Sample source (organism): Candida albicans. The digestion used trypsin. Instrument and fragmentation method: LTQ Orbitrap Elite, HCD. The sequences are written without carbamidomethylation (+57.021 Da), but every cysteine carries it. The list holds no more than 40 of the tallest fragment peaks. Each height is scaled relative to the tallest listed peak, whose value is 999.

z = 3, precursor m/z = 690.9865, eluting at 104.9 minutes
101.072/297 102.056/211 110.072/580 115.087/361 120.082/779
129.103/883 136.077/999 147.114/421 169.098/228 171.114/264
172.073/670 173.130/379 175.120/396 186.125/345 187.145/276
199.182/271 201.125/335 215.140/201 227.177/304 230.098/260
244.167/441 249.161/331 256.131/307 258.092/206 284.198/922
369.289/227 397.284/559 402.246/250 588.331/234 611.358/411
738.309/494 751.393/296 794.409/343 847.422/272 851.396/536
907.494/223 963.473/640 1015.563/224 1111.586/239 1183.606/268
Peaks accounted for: 101.072 -> Imm-Q | 102.056 -> Imm-E | 110.072 -> Imm-H | 136.077 -> Imm-Y | 175.120 -> y1 | 201.125 -> a2 | 402.246 -> y4 | 588.331 -> y5 | 738.309 -> b6 | 751.393 -> y6 | 851.396 -> b7 | 963.473 -> y8
Proposed peptides:
1. DLQDHEIPCPDYWGGIR (fairly high, 90%)
Chemical formula: C91H131N25O29S; Mass error: +5.4 ppm; Share of listed intensity explained: 33%; Bond coverage: 7 of 16; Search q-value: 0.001; From protein: pyridoxal 5'-phosphate synthase (PDX3, A0A1D8PSU2); Position in protein: 214-230; Species: Candida albicans; Measured neutral mass: 2069.938 Da; Residues the ladder does not order: D1-E6, P8-C9, P10-D11, G14-I16